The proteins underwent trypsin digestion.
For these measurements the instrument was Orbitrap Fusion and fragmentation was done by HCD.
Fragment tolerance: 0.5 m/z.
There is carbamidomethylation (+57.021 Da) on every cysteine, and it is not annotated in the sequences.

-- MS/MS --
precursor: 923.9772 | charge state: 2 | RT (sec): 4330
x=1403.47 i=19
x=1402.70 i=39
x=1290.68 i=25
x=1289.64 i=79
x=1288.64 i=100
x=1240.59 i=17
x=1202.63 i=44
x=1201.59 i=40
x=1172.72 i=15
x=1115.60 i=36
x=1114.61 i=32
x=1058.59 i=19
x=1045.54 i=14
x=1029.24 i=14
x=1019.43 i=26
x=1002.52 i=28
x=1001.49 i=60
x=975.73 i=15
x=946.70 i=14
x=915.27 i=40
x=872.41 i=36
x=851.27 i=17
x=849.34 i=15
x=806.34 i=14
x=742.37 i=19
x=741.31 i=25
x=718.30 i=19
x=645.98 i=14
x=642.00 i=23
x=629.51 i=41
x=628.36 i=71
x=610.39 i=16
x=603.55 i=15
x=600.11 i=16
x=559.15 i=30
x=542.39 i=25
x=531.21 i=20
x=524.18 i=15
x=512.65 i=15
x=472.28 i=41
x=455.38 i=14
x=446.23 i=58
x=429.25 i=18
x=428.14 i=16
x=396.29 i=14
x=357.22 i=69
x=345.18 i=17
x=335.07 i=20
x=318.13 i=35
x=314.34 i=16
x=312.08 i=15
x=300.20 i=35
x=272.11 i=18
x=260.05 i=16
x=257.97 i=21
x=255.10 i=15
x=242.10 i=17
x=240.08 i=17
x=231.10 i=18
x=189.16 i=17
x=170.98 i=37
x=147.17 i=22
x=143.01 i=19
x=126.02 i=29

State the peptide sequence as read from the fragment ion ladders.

Precursor m/z = 923.9772, charge = 2+, neutral mass = 1845.940 Da.

The y ions, taken from the C-terminus, build up from water plus a proton (19.018):
y1 147.17: +128.15 = K/Q
y2 260.05: +112.88 = L/I
y3 357.22: +97.17 = P
y4 472.28: +115.06 = D
y ion 628.36: +156.08 = maybe R, or G + V; order not shown
y ion 741.31: +112.95 = L/I
y ion 872.41: +131.10 = M
y ion 1001.49: +129.08 = E
y ion 1114.61: +113.12 = L/I
y ion 1201.59: +86.98 = S
y ion 1288.64: +87.05 = S
Gap between the last y ion and the whole peptide (MH+): 558.31 = a stretch that the mass alone does not identify

Series: b; read from: N-terminus; start: a proton (1.007):
b2 189.16: +188.15 = maybe G + M, or S + T; order not shown
b3 318.13: +128.97 = E
b4 446.23: +128.10 = K/Q
b5 559.15: +112.92 = L/I

These singly charged ions give only part of the sequence: [gap 188.15]E(K/Q)LSSLEML[gap 156.08]DPL(K/Q). L = Leu or Ile.

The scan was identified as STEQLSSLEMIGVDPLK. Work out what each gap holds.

188.15: ST, 188.080 by calculation
156.08: GV, 156.090 by calculation
Peptide mass: 1845.939 Da (calculated).

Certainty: firm, 99%
Fragment annotation: 1288.64 -> y12, 1289.64 -> y12 13C, 628.36 -> y6, 357.22 -> y3, 1001.49 -> y9, 446.23 -> b4, 472.28 -> y4, 915.27 -> p-H2O²⁺, 1201.59 -> y11, 170.98 -> b2-H2O, 872.41 -> y8, 318.13 -> b3, 1114.61 -> y10, 559.15 -> b5, 1002.52 -> y9 13C, 741.31 -> y7, 147.17 -> y1, 531.21 -> a5, 429.25 -> b4-NH3, 189.16 -> b2, 242.10 -> y2-H2O, 428.14 -> b4-H2O, 260.05 -> y2